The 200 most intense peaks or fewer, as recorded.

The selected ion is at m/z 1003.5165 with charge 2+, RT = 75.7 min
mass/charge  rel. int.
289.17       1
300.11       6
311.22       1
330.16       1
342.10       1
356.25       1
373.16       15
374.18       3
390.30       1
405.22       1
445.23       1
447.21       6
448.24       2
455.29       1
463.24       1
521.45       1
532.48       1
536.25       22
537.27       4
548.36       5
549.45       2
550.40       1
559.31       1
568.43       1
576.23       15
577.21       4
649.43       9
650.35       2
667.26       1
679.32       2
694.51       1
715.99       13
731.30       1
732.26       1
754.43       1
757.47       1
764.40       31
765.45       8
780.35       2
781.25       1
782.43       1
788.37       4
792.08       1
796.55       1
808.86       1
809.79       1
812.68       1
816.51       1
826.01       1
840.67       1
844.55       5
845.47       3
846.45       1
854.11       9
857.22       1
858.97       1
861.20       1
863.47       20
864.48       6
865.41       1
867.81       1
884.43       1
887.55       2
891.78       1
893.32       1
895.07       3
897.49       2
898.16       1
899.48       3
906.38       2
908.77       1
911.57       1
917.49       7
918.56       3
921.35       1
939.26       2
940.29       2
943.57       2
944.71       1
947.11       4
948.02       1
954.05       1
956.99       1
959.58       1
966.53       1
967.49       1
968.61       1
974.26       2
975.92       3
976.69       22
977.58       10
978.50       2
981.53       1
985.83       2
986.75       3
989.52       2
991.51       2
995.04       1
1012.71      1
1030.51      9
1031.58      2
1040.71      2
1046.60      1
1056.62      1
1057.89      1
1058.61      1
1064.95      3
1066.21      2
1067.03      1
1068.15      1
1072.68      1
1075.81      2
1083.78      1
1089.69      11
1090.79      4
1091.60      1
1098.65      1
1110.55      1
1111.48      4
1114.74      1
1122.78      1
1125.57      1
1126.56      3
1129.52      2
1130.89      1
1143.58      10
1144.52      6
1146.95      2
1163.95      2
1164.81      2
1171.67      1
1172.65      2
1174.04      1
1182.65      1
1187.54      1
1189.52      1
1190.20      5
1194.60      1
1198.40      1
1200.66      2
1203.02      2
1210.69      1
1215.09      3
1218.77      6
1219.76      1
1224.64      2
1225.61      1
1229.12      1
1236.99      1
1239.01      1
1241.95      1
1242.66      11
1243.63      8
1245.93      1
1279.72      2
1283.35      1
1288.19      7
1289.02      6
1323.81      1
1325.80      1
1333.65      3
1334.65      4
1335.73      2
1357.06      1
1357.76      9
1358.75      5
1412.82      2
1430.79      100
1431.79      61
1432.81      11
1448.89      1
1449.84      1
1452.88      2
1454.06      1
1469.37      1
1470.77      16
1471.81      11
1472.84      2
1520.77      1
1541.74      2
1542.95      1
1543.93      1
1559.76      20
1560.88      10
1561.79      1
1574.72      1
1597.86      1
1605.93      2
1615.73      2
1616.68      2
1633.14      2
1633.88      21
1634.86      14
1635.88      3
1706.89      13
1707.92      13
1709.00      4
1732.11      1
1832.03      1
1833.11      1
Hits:
- LWFEPDEIIVDLYPTR, 0.99
PTMs: none
Share of listed intensity explained: 73%
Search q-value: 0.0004
Residues whose order the peaks leave open: P14-R16
Peak identities:
y3 +PTR	373.16
y4 +Y	536.25
y5 +L	649.43
y6 +D	764.40
y7 +V	863.47
y8 +I	976.69
y9 +I	1089.69
y10 +E	1218.77
y11 +D	1333.65
y12 +P	1430.79
y12(2+)	715.99
y13 +E	1559.76
y14 +F	1706.89
y14(2+)	854.11
y15(2+) +W	947.11
b2 +LW	300.11
b3 +F	447.21
b4 +E	576.23
b6 +PD	788.37
b7 +E	917.49
b8 +I	1030.51
b9 +I	1143.58
b10 +V	1242.66
b11 +D	1357.76
b12 +L	1470.77
b13 +Y	1633.88
y12-H2O	1412.82
b7-H2O	899.48
b9-NH3	1126.56
b10-H2O	1224.64
b12-H2O	1452.88
b13-H2O	1615.73
a4	548.36
y3 M+1	374.18
b3 M+1	448.24
y4 M+1	537.27
b4 M+1	577.21
y5 M+1	650.35
y6 M+1	765.45
y7 M+1	864.48
b7 M+1	918.56
y8 M+1	977.58
b8 M+1	1031.58
y9 M+1	1090.79
b9 M+1	1144.52
y10 M+1	1219.76
b10-H2O M+1	1225.61
b10 M+1	1243.63
b11 M+1	1358.75
y12 M+1	1431.79
b12-H2O M+1	1454.06
b12 M+1	1471.81
y13 M+1	1560.88
b13-H2O M+1	1616.68
b13 M+1	1634.86
y14 M+1	1707.92

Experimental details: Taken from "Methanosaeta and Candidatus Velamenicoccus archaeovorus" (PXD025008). Sample conditions: run type: fraction series; organism: Methanosaeta and Candidatus Velamenicoccus archaeovorus (enrichment culture); material: cells; medium: methanogenic medium with limonene as carbon source; fraction: gel slice 10. Protease used: trypsin. MS instrument: LTQ Orbitrap Velos | fragmentation: CID. Expect fragment mass errors of up to 0.5 m/z.